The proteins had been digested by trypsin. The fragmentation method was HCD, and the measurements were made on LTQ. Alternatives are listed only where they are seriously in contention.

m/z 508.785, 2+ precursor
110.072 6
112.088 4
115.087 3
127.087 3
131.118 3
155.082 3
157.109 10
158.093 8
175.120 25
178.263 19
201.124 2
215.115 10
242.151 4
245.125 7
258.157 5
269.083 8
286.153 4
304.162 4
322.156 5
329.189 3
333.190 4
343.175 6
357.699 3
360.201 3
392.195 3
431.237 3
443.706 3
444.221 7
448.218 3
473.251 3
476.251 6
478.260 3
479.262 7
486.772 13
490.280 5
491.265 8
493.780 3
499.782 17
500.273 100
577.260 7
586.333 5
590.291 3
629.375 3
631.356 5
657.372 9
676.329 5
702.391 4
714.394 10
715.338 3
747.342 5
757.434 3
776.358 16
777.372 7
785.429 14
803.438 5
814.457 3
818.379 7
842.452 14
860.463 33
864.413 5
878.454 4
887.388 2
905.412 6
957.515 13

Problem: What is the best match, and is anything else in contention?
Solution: RGTASLAGAGR
Conf.: very high

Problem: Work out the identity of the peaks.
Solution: 500.273 is parent-NH3²⁺, 860.463 is y(10), 175.120 is y(1), 499.782 is parent-H2O²⁺, 785.429 is b(9), 842.452 is b(10), 215.115 is y(2)-NH3, 714.394 is b(8), 157.109 is y(1)-H2O, 657.372 is b(7), 158.093 is y(1)-NH3, 343.175 is y(4)-NH3, 631.356 is y(7), 586.333 is b(6), 803.438 is y(9), 112.088 is imm R-NH3, 242.151 is int. LAG, 286.153 is y(3)-NH3, 702.391 is y(8), 357.699 is b(8)²⁺, 757.434 is a(9), 473.251 is b(5), 360.201 is y(4), 431.237 is y(5), 329.189 is b(7)²⁺, 629.375 is a(7), 814.457 is a(10), 201.124 is int. SL
Apparently also in the isolation window: GPSTVEDASR, charge 2, m/z 509.74; its peaks: 155.082 is b(2), 333.190 is y(3), 448.218 is y(4), 577.260 is y(5), 676.329 is y(6), 777.372 is y(7), 864.413 is y(8)